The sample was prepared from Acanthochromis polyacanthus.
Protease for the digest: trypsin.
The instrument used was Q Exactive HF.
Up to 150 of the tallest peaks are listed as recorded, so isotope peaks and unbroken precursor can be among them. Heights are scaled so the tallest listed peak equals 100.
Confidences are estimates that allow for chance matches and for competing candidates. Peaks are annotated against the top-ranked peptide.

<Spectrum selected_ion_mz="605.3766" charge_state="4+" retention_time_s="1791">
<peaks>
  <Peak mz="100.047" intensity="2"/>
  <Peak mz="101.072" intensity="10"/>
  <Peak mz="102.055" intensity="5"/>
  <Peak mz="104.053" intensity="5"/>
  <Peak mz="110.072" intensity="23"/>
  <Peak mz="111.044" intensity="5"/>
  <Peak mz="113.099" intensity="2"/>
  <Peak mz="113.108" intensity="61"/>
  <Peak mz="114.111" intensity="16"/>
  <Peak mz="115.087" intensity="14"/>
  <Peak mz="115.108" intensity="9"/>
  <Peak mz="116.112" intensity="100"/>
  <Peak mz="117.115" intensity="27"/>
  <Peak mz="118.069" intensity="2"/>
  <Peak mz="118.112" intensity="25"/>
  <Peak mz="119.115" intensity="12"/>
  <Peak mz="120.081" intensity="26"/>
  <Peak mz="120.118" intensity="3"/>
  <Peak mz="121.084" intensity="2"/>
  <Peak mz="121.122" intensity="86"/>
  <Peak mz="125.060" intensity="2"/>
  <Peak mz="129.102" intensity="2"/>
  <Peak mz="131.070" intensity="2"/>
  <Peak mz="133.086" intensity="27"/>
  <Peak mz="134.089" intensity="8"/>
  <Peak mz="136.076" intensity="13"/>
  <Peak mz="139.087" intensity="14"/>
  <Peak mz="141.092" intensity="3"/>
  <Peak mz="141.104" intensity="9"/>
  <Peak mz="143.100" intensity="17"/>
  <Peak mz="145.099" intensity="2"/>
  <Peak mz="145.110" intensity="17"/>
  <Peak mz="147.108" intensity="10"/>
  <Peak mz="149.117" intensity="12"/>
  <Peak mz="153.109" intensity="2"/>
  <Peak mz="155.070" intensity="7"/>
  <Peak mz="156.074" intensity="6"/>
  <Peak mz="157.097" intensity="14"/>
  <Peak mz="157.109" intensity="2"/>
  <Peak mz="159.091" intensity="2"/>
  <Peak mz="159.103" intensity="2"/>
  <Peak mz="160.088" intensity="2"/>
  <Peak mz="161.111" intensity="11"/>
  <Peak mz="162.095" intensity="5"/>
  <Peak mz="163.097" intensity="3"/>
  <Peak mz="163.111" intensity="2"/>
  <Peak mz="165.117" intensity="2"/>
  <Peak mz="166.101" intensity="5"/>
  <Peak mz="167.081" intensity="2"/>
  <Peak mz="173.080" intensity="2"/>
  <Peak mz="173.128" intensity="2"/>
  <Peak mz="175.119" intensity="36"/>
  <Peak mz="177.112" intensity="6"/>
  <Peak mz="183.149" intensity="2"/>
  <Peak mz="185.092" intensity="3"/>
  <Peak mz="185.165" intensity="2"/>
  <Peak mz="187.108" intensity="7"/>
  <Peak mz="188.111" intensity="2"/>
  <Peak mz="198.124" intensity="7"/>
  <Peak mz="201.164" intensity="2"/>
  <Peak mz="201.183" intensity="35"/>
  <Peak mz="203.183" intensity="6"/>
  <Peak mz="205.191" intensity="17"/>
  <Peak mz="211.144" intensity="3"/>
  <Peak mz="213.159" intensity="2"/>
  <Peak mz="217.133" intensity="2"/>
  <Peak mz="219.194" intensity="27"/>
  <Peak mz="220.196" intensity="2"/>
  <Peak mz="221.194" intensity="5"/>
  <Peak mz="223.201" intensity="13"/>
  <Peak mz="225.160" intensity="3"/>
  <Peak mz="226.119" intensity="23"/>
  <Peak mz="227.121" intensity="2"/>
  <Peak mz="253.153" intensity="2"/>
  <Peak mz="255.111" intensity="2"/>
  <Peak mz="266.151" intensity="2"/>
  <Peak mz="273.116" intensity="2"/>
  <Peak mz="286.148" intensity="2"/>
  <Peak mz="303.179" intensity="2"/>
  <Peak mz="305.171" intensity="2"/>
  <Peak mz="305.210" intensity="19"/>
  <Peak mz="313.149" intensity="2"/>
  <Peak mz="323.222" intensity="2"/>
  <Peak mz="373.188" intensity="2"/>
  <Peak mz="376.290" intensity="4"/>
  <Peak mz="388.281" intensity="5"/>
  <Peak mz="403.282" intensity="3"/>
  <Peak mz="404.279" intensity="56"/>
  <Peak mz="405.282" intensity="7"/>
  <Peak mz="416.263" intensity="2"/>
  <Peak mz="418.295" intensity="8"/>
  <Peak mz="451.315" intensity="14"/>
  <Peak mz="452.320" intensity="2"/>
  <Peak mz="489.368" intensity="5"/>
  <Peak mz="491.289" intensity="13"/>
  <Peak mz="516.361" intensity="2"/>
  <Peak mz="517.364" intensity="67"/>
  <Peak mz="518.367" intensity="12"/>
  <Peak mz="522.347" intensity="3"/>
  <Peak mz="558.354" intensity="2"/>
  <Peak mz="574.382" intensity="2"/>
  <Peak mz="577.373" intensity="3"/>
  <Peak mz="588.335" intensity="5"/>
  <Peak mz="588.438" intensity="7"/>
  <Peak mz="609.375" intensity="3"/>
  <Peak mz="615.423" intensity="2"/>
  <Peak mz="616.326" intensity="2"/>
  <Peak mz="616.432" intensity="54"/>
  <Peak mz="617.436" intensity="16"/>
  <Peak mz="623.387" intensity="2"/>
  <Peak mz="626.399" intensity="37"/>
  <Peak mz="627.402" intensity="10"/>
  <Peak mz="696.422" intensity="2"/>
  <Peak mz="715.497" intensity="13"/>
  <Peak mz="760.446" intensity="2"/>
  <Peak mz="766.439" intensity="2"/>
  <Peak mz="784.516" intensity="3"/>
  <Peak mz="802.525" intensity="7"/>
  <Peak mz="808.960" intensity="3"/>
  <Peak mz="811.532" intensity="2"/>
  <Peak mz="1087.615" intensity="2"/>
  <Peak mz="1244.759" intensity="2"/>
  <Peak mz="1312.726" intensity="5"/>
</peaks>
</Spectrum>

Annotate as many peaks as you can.
101.07 immonium Q, 102.06 immonium E, 113.11 reporter, 114.11 reporter, 115.11 reporter, 116.11 reporter, 117.12 reporter, 118.11 reporter, 119.12 reporter, 120.12 reporter, 121.12 reporter, 157.11 y1-H2O, 175.12 y1, 286.15 y2-NH3, 303.18 y2, 305.21 cleaved tag, 313.15 int. SPQ, 373.19 int. PQF, 376.29 a1, 404.28 b1, 405.28 b1 M+1, 416.26 y3, 489.37 a2, 517.36 b2, 518.37 b2 M+1, 558.35 y7²⁺, 588.44 a3, 609.38 y5-NH3, 616.43 b3, 617.44 b3 M+1, 626.40 y5, 627.40 y5 M+1, 696.42 y9²⁺, 715.50 b4, 760.45 y10²⁺, 766.44 int. FEGK[+304.2054], 784.52 b5-H2O, 802.53 b5, 808.96 y11²⁺, 1244.76 y8

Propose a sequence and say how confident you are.
[+304.2054]-VLVVSPQFEGK[+304.2054]PLLQR
Estimated confidence: 90%
Other contenders: nothing close

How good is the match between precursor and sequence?
The calculated m/z comes out at 605.3728, for an error of +6.3 ppm.

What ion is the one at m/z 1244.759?
m/z 1244.759 corresponds to y8, i.e. the last 8 residues (EGKPLLQR), charge 1+.